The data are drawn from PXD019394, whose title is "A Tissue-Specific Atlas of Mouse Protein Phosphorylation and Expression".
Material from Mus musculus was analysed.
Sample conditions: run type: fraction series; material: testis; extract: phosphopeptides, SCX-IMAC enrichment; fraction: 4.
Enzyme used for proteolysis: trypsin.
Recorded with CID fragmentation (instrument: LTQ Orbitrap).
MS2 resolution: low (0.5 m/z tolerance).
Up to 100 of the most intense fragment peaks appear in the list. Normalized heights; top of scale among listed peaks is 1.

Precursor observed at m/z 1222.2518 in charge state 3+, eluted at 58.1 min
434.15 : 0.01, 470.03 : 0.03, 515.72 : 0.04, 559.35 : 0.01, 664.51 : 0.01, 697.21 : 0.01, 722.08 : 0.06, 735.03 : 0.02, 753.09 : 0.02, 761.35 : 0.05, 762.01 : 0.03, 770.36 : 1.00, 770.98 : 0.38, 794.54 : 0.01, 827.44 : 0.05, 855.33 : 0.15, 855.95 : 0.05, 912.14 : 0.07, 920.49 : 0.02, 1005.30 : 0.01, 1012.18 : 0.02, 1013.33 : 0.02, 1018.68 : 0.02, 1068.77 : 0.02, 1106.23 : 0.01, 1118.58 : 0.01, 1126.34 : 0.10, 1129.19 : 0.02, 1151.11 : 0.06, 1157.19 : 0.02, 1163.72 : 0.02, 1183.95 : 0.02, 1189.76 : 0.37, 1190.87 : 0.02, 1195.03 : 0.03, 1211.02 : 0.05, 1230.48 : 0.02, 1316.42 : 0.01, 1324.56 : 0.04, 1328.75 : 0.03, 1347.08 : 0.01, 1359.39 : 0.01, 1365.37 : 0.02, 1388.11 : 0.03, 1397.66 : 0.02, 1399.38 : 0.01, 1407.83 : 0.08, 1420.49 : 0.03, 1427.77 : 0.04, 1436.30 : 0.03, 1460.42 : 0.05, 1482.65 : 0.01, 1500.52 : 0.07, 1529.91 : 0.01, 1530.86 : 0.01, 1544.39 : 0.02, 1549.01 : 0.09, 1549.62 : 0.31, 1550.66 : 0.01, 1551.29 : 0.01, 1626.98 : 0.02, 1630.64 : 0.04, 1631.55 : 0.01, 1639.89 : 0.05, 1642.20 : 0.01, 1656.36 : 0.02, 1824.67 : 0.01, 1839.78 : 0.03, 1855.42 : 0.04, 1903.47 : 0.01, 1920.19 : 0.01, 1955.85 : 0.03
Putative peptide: TITAT[Phospho]PEGS[Phospho]PEAVDLSLIGLPPPMSQRPGSASATR
Reliability: about even
Also possible: T[Phospho]ITATPEGS[Phospho]PEAVDLSLIGLPPPMSQRPGSASATR, less likely; TIT[Phospho]ATPEGS[Phospho]PEAVDLSLIGLPPPMSQRPGSASATR, less likely
Measured neutral mass: 3663.734 Da
Peak labels, taking the likeliest candidate:
515.72,y10(2+)
722.08,y14(2+)
770.36,y15(2+)
855.33,y17(2+)
912.14,y18(2+)
1126.34,y22(2+)
1151.11,y33(3+)
1189.76,precursor-H3PO4(3+)
1211.02,y24(2+)
1230.48,y12-H2O
1324.56,y26(2+)
1328.75,y13-NH3
1407.83,y27(2+)
1436.30,y28(2+)
1549.62,y30(2+)
1639.89,y31(2+)
1955.85,b18